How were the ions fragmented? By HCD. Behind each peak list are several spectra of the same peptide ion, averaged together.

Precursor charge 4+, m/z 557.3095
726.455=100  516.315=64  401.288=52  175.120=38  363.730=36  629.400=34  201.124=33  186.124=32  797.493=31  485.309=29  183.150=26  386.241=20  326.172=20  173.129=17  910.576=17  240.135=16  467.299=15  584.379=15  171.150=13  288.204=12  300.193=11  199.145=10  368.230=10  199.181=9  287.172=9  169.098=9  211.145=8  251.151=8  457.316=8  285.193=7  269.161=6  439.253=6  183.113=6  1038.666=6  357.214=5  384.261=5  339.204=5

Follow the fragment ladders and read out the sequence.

Since the precursor at m/z 557.3095 has charge 4+, its neutral mass is 2225.209 Da.

We read the y series from the C-terminus, starting from water plus a proton (19.018):
y1 175.120: +156.102 = R
y2 288.204: +113.084 = L/I
y3 401.288: +113.084 = L/I
y4 516.315: +115.027 = D
y5 629.400: +113.085 = L/I
y6 726.455: +97.055 = P
y7 797.493: +71.038 = A
y8 910.576: +113.083 = L/I
y9 1038.666: +128.090 = K
Step from the final y ion to the whole peptide (MH+): 1187.55 = an open gap

Here is the b series, read from the N-terminus and starting from a proton (1.007):
b2 186.124: +185.117 = a gap that may be G + K (this step gives no order)
b3 287.172: +101.048 = T
b4 386.241: +99.069 = V
b5 485.309: +99.068 = V
b6 584.379: +99.070 = V

b 584.379 plus y 1038.666 differs from the neutral mass plus two protons by 604.18 = an open gap

Sequence with mass gaps: [185.117 Da]TVVV[604.18 Da]KLAPLDLLR. L = Leu or Ile.

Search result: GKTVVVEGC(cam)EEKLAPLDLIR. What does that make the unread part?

GK accounts for the 185.117 gap (calc. 185.116).
EGC(cam)EE accounts for the 604.18 gap (calc. 604.180).
The whole peptide comes to 2225.209 Da, against 2225.209 measured.

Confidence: 0.99
Explained peaks: 726.455 -> y6 | 516.315 -> y4 | 401.288 -> y3 | 175.120 -> y1 | 363.730 -> y6²⁺ | 629.400 -> y5 | 201.124 -> int. TV | 186.124 -> b2 | 797.493 -> y7 | 485.309 -> b5 | 183.150 -> int. PL-CO | 386.241 -> b4 | 326.172 -> int. PLD | 173.129 -> int. TV-CO | 910.576 -> y8 | 467.299 -> b5-H2O | 584.379 -> b6 | 171.150 -> int. VV-CO | 288.204 -> y2 | 300.193 -> int. TVV | 199.145 -> int. VV | 368.230 -> b4-H2O | 287.172 -> b3 | 169.098 -> b2-NH3 | 211.145 -> int. PL | 457.316 -> a5 | 269.161 -> b3-H2O | 439.253 -> int. PLDL | 183.113 -> int. TV-H2O | 1038.666 -> y9 | 357.214 -> b7²⁺ | 384.261 -> y3-NH3